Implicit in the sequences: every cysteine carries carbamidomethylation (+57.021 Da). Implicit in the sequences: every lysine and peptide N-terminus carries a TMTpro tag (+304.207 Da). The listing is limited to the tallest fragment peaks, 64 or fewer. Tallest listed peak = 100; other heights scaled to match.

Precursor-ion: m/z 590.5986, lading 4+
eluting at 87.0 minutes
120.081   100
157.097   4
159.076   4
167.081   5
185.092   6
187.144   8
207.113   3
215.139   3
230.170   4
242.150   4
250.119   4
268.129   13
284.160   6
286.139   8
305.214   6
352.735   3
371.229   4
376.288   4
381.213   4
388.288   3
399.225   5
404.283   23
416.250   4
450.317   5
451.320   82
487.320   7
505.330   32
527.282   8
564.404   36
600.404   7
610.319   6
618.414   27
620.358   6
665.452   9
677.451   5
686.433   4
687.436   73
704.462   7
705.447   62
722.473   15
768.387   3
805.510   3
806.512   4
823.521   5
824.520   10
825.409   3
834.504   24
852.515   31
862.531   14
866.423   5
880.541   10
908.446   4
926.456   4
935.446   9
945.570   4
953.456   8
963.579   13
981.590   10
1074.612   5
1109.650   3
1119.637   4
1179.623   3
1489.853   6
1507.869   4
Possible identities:
1. VTLSFPSTLQTGTGTLK, probability 99%
PTMs: only the fixed ones
Formula: C94[13C]14H181N21[15N]4O32
Explained intensity: 87%
Bond coverage: 13 of 16
Order not shown by the fragments: P6-L9
Fragment annotation: immonium F = 120.08, PS-CO internal = 157.10, TG internal = 159.08, PS-H2O internal = 167.08, PS internal = 185.09, TL-CO internal = 187.14, TL internal = 215.14, LQ internal = 242.15, PST-H2O internal = 268.13, PST internal = 286.14, intact tag = 305.21, y4-H2O++ = 352.74, a1+ = 376.29, PSTL internal = 399.23, b1+ = 404.28, y1+ = 451.32, b2-H2O+ = 487.32, b2+ = 505.33, PSTLQ internal = 527.28, y2+ = 564.40, b3-H2O+ = 600.40, b3+ = 618.41, y3+ = 665.45, a4+ = 677.45, b4-H2O+ = 687.44, y4-H2O+ = 704.46, b4+ = 705.45, y4+ = 722.47, y5-H2O+ = 805.51, y5+ = 823.52, a5+ = 824.52, b5-H2O+ = 834.50, b5+ = 852.52, y6-H2O+ = 862.53, y6+ = 880.54, y7-H2O+ = 963.58, y7+ = 981.59, y8+ = 1109.65, b8-H2O+ = 1119.64, y12-H2O+ = 1489.85, y12+ = 1507.87

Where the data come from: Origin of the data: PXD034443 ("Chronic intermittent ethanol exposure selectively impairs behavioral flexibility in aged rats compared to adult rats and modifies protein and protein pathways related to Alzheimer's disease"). Species sampled: Rattus norvegicus. Digestion of the proteins employed trypsin. The instrument in this experiment was Q Exactive HF.